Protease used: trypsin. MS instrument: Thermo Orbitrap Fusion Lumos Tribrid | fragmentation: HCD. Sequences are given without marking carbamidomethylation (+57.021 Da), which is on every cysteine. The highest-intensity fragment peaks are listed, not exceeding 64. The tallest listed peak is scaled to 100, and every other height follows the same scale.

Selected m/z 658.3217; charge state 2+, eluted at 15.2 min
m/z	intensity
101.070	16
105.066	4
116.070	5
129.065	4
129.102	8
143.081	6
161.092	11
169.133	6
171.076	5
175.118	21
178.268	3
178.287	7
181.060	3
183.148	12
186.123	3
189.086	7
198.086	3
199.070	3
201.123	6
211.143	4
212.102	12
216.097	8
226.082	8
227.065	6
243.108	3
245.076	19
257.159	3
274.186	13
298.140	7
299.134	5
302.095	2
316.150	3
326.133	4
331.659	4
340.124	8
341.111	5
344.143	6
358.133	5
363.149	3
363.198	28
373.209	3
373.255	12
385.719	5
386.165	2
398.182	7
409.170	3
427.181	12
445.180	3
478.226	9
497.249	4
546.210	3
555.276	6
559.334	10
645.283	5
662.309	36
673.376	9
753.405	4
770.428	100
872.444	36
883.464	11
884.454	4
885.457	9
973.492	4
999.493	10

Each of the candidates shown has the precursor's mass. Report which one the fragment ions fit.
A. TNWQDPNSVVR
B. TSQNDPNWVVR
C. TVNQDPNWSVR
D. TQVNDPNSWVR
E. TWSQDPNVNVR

TSQNDPNWVVR, choice B.

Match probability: 99%
Peak labels: 101.070 immonium Q; 161.092 a2; 171.076 b2-H2O; 175.118 y1; 189.086 b2; 257.159 y2-NH3; 274.186 y2; 299.134 b3-H2O; 358.133 internal QND; 373.255 y3; 385.719 y6²⁺; 398.182 internal PNW; 497.249 internal PNWV; 546.210 b5; 555.276 y9-H2O²⁺; 559.334 y4; 673.376 y5; 753.405 y6-NH3; 770.428 y6; 885.457 y7; 999.493 y8